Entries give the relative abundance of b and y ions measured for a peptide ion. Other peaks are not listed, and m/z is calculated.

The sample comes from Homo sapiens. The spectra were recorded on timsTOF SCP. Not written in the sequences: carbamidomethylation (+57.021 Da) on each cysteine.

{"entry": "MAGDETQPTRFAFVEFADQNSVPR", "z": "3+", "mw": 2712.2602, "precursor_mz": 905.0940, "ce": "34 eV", "peakList": [[886.438,100,"y_8"],[653.298,59,"b_12++"],[776.367,57,"b_14++"],[517.257,56,"y_9++"],[1105.553,54,"y_19++"],[840.888,53,"b_15++"],[458.272,51,"y_4"],[203.085,45,"b_2"],[272.172,45,"y_2"],[700.374,43,"y_6"],[931.383,43,"b_9"],[1033.506,42,"y_9"],[572.315,41,"y_5"],[617.780,38,"b_11++"],[815.401,34,"y_7"],[375.133,33,"b_4"],[371.240,31,"y_3"],[726.832,30,"b_13++"],[991.000,27,"y_17++"],[605.224,26,"b_6"],[949.941,24,"b_17++"],[704.846,15,"y_12++"],[504.176,14,"b_5"],[1162.549,8,"y_10"],[733.282,6,"b_7"]]}

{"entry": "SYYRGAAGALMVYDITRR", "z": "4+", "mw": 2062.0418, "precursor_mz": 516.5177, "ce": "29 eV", "peakList": [[583.821,100,"y_9++"],[527.279,90,"y_8++"],[826.384,60,"b_8"],[647.850,59,"y_11++"],[897.421,59,"b_9"],[461.759,48,"y_7++"],[432.268,46,"y_3"],[825.449,46,"y_15++"],[449.214,45,"b_9++"],[1010.505,43,"b_10"],[660.379,37,"y_5"],[823.442,31,"y_6"],[698.326,29,"b_6"],[627.289,25,"b_5"],[816.398,24,"b_15++"],[769.363,22,"b_7"]]}

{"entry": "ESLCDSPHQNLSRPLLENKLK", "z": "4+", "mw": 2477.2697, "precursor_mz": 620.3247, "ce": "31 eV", "peakList": [[712.933,100,"y_12++"],[555.853,74,"y_9++"],[330.166,72,"b_3"],[477.803,51,"y_8++"],[429.276,49,"y_7++"],[1166.589,49,"b_20++"],[776.962,48,"y_13++"],[502.335,46,"y_4"],[845.492,43,"y_14++"],[995.047,40,"y_17++"],[631.377,38,"y_5"],[260.197,35,"y_2"],[744.461,35,"y_6"],[655.911,35,"y_11++"],[894.018,33,"y_15++"],[937.534,23,"y_16++"],[388.292,9,"y_3"],[954.598,6,"y_8"]]}

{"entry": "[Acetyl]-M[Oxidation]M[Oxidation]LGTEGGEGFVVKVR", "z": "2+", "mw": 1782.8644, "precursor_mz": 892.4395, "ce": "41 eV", "peakList": [[274.187,100,"y_2"],[337.089,94,"b_2"],[450.173,79,"b_3"],[804.509,76,"y_7"],[507.194,74,"b_4"],[501.351,71,"y_4"],[794.306,65,"b_7"],[1047.595,62,"y_10"],[608.242,60,"b_5"],[1334.706,50,"y_13"],[600.419,43,"y_5"],[990.573,43,"y_9"],[402.282,34,"y_3"],[933.552,26,"y_8"]]}

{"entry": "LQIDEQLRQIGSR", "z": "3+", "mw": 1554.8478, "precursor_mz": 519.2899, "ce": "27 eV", "peakList": [[657.860,100,"y_11++"],[543.804,60,"y_9++"],[415.254,49,"y_7++"],[242.150,32,"b_2"],[601.318,27,"y_10++"],[560.315,26,"y_5"],[358.712,25,"y_6++"],[599.304,23,"b_5"],[721.889,22,"y_12++"],[319.172,21,"y_3"],[840.446,21,"b_7"],[262.151,17,"y_2"],[432.257,14,"y_4"]]}

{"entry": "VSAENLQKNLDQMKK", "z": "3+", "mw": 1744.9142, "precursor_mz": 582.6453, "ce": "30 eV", "peakList": [[780.414,100,"y_13++"],[680.374,85,"y_11++"],[823.930,76,"y_14++"],[275.208,75,"y_2"],[744.896,73,"y_12++"],[762.418,70,"y_6"],[623.353,59,"y_10++"],[534.307,39,"y_4"],[406.248,36,"y_3"],[649.334,20,"y_5"],[876.461,9,"y_7"]]}

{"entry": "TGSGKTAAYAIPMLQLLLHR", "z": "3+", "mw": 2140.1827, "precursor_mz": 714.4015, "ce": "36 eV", "peakList": [[560.837,100,"y_9++"],[532.273,67,"b_6"],[446.790,66,"y_7++"],[674.347,66,"b_8"],[745.887,65,"b_15++"],[538.346,63,"y_4"],[512.310,53,"y_8++"],[920.037,50,"y_16++"],[454.727,47,"b_10++"],[431.225,46,"b_5"],[908.447,41,"b_10"],[915.513,40,"b_18++"],[651.430,38,"y_5"],[1021.531,37,"b_11"],[603.310,35,"b_7"],[1023.613,34,"y_8"],[779.489,31,"y_6"],[1120.666,26,"y_9"],[892.573,24,"y_7"],[312.178,17,"y_2"],[425.262,17,"y_3"]]}

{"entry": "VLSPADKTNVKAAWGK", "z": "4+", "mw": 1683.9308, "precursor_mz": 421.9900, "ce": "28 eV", "peakList": [[213.160,100,"b_2"],[660.383,68,"y_6"],[532.288,58,"y_5"],[380.229,54,"y_7++"],[461.251,53,"y_4"],[583.309,52,"b_6"],[390.214,51,"y_3"],[759.451,11,"y_7"],[873.494,11,"y_8"]]}

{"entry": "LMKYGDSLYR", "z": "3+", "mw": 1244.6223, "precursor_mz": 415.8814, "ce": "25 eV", "peakList": [[873.410,100,"y_7"],[501.256,68,"y_8++"],[538.298,62,"y_4"],[708.339,46,"b_6"],[451.266,43,"y_3"],[710.347,42,"y_6"],[338.182,38,"y_2"],[566.776,35,"y_9++"],[536.290,29,"b_4"],[1001.505,18,"y_8"],[653.325,16,"y_5"],[593.312,9,"b_5"]]}